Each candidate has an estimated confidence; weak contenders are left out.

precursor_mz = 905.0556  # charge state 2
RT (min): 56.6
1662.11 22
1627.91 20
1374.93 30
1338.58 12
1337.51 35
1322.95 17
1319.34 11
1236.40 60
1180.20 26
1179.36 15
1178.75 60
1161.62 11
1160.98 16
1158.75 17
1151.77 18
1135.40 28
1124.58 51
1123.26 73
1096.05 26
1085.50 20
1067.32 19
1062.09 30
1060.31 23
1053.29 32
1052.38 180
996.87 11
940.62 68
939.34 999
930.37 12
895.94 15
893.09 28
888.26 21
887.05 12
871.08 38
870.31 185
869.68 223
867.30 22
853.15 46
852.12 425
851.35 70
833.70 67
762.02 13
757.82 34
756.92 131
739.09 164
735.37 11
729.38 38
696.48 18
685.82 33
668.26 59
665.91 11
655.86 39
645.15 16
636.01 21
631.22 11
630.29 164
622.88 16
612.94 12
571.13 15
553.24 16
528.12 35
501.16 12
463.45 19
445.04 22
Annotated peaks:
  630.29 y6
  939.34 y9
  1052.38 y10
  1236.40 y12
  1337.51 y13
  870.31 b8
  668.26 b6-H2O
  739.09 b7-H2O
  852.12 b8-H2O
  631.22 y6+i
  853.15 b8-H2O+i
  1053.29 y10+i
  1338.58 y13+i
ID: TLAWTLAIPLVPVSSLK (confidence 0.99)
Elemental formula: C87H145N19O22; Mass error: +8.6 ppm; Intensity explained: 59%; Cleavages seen: 5 of 16; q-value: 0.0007; From protein: tRNA threonylcarbamoyladenosine biosynthesis protein TsaB (C8U37_12917, A0A2T5I990); Residues: 81-97; Protein's organism: Trichococcus patagoniensis; Neutral mass: 1808.097 Da

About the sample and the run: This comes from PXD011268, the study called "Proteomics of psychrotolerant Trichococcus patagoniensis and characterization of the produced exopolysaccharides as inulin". The sample is from Trichococcus patagoniensis. Conditions of this sample: strain: DSM 18806T; material: cells; treatment: growth at 0 °C; extract: French press lysate, in-gel tryptic digest; fraction: gel slice d. Proteins were subjected to digestion with trypsin. Spectra from LTQ Orbitrap, fragmentation method CID. Fragments were measured at unit resolution, so match them within 0.5 m/z.